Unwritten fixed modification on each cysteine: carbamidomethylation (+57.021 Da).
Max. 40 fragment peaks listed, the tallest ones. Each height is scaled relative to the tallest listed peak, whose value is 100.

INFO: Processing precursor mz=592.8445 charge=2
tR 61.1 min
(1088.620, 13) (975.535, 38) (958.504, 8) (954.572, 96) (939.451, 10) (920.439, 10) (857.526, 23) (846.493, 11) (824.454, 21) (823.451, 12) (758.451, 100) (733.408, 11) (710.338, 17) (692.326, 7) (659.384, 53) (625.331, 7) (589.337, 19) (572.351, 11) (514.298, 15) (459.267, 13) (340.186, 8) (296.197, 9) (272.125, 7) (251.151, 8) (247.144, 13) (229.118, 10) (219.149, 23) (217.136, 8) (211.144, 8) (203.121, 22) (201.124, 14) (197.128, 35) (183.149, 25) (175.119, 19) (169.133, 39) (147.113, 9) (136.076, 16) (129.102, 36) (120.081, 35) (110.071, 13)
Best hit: MVPVVSIVGQR
Confidence: 0.99
PTMs: none
Chemical formula: C52H93N15O14S
Calculated monoisotopic mass: 1183.6747 Da
Error: -0.2 ppm
Backbone bonds with an ion: 7 of 10
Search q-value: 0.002
Order not fixed by the main ion series: M1-V2, V8-Q10
Identified fragments:
(1088.620, 13) [unassigned] (975.535, 38) [unassigned] (958.504, 8) [unassigned] (954.572, 96) [y9] (939.451, 10) [unassigned] (920.439, 10) [unassigned] (857.526, 23) [y8] (846.493, 11) [unassigned] (824.454, 21) [unassigned] (823.451, 12) [unassigned] (758.451, 100) [y7] (733.408, 11) [unassigned] (710.338, 17) [unassigned] (692.326, 7) [unassigned] (659.384, 53) [y6] (625.331, 7) [unassigned] (589.337, 19) [unassigned] (572.351, 11) [y5] (514.298, 15) [unassigned] (459.267, 13) [y4] (340.186, 8) [unassigned] (296.197, 9) [internal-VPV] (272.125, 7) [unassigned] (251.151, 8) [unassigned] (247.144, 13) [unassigned] (229.118, 10) [unassigned] (219.149, 23) [unassigned] (217.136, 8) [unassigned] (211.144, 8) [unassigned] (203.121, 22) [a2] (201.124, 14) [unassigned] (197.128, 35) [unassigned] (183.149, 25) [unassigned] (175.119, 19) [y1] (169.133, 39) [unassigned] (147.113, 9) [unassigned] (136.076, 16) [unassigned] (129.102, 36) [unassigned] (120.081, 35) [unassigned] (110.071, 13) [unassigned]

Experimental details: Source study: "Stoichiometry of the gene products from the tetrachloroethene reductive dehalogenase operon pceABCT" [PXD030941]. The peptides result from digestion with trypsin. Analysis was carried out on Orbitrap Exploris 480.